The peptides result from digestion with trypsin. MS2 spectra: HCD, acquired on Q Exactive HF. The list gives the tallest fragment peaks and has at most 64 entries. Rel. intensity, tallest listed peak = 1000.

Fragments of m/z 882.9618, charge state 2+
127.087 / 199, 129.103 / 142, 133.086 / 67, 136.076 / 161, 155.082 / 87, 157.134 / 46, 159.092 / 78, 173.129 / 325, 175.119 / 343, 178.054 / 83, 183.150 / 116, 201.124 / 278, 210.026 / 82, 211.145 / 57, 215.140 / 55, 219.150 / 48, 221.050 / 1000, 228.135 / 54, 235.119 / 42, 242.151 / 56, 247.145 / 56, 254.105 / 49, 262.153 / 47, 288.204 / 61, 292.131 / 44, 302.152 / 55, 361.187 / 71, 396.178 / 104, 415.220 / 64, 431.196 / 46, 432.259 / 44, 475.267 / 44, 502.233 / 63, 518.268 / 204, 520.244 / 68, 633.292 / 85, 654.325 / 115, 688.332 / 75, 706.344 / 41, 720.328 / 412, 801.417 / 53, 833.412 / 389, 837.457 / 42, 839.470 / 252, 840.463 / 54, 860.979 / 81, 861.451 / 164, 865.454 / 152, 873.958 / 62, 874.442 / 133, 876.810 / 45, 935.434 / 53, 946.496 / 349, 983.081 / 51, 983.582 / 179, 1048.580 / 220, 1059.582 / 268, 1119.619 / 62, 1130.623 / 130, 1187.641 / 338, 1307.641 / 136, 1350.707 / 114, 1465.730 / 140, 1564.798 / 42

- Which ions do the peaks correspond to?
  175.119: y(1) +R
262.153: y(2) +S
518.268: y(4) +QQ
633.292: y(5) +D
720.328: y(6) +S
833.412: y(7) +I
946.496: y(8) +L
1059.582: y(9) +L
1130.623: y(10) +A
1187.641: y(11) +G
1350.707: y(12) +Y
1465.730: y(13) +D
1564.798: y(14) +V
201.124: b(2) +SI
415.220: b(4) +VD
706.344: b(7) +YGA
688.332: b(7)-H2O
801.417: b(8)-H2O
173.129: a(2)
873.958: precursor-H2O^2+
874.442: precursor-NH3^2+
242.151: internal GAL
292.131: internal YGA
136.076: imm. Y

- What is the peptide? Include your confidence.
  SIVDYGALLISDQQSR (near certain)

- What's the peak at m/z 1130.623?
  That's y(10) at m/z 1130.623, in other words the last 10 residues (ALLISDQQSR), charge 1+.

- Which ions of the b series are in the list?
  b2, b4 and b7.

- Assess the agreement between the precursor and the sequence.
  Taking 882.9600 as the calculated m/z, the error equals +2.1 ppm.